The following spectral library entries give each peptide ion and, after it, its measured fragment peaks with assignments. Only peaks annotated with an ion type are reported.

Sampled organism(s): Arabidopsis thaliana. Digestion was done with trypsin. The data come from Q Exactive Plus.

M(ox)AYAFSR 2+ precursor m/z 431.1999
[112.087, 16] imm R-NH3;[120.081, 33] imm F;[136.075, 36] imm Y;[155.081, 19] b(2)-CH4SO;[175.119, 74] y(1);[191.085, 97] a(2);[219.079, 30] b(2);[399.200, 39] precursor-CH4SO++;
[422.685, 16] precursor-NH3++;[643.319, 100] y(5);[714.355, 42] y(6)
Assignment confidence: 90%

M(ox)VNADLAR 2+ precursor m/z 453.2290
[72.082, 100] imm V;[86.097, 44] imm L/I;[88.040, 13] imm D;[175.119, 20] y(1);[219.116, 67] a(2);[246.156, 10] y(2);[247.111, 12] b(2);[359.240, 19] y(3);
[421.230, 11] precursor-CH4SO++;[474.268, 11] y(4);[659.347, 61] y(6);[758.418, 7] y(7)
Assignment confidence: 99%

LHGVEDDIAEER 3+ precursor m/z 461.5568
[110.072, 27] imm H;[175.119, 32] y(1);[251.150, 35] b(2);[304.161, 33] y(2);[407.242, 12] b(4);[433.204, 29] y(3);[504.241, 100] y(4);[766.337, 49] b(7)
Assignment confidence: 99%